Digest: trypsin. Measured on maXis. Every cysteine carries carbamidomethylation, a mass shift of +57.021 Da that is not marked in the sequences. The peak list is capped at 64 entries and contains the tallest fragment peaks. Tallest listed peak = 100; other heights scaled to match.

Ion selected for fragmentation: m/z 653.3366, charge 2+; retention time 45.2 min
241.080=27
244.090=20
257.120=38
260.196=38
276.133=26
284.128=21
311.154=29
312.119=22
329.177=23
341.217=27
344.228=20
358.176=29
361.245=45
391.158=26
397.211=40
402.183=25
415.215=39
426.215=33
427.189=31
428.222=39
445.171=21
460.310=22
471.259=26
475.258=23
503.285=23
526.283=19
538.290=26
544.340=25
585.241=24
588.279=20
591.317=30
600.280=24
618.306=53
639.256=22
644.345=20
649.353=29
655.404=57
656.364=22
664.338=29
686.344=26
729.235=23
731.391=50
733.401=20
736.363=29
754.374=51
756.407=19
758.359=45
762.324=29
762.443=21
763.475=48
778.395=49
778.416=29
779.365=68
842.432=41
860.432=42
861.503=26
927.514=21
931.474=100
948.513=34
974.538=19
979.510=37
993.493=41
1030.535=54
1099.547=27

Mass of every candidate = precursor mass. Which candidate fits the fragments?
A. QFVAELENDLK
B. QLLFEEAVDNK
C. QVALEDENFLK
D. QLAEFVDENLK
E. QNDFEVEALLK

Candidate A: QFVAELENDLK.

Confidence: 99%
Matched peaks:
- 931.474: y8
- 1030.535: y9
- 618.306: y5
- 731.391: y6
- 860.432: y7
- 260.196: y2
- 358.176: b3-NH3
- 276.133: b2
- 471.259: y4-H2O